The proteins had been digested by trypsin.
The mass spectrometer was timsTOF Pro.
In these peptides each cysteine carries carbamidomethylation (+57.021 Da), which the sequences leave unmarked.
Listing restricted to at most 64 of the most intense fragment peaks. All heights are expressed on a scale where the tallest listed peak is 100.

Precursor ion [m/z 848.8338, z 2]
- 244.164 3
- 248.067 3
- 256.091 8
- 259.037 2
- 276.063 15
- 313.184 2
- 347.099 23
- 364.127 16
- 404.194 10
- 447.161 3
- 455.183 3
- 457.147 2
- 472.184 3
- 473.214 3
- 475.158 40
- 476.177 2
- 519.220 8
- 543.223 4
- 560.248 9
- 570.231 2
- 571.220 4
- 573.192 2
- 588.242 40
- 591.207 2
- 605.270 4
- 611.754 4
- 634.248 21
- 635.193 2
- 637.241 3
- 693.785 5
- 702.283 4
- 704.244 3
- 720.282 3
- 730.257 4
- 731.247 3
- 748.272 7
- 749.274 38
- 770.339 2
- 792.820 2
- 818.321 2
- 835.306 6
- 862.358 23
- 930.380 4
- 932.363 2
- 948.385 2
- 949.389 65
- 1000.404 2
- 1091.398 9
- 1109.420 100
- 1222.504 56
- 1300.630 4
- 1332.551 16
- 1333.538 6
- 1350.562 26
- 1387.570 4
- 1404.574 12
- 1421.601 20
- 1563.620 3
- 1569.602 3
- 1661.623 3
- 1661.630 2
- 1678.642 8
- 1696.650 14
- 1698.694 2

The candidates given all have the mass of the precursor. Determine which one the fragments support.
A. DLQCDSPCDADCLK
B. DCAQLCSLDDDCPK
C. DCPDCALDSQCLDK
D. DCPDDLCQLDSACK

Option B, DCAQLCSLDDDCPK.

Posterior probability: 0.99
Interpreted peaks:
244.164  y2
248.067  a2
276.063  b2
313.184  internal AQL
347.099  b3
404.194  y3
447.161  a4
457.147  b4-18
473.214  internal CAQL
475.158  b4
476.177  internal CSLD
519.220  y4
560.248  a5
570.231  b5-18
571.220  b5-17
588.242  b5
611.754  y10^2
634.248  y5
720.282  a6
730.257  b6-18
731.247  b6-17
748.272  b6
749.274  y6
835.306  b7
862.358  y7
930.380  b8-18
932.363  y8-17
948.385  b8
949.389  y8
1091.398  y9-18
1109.420  y9
1222.504  y10
1332.551  y11-18
1333.538  y11-17
1350.562  y11
1404.574  y12-17
1421.601  y12
1563.620  y13-18
1696.650  precursor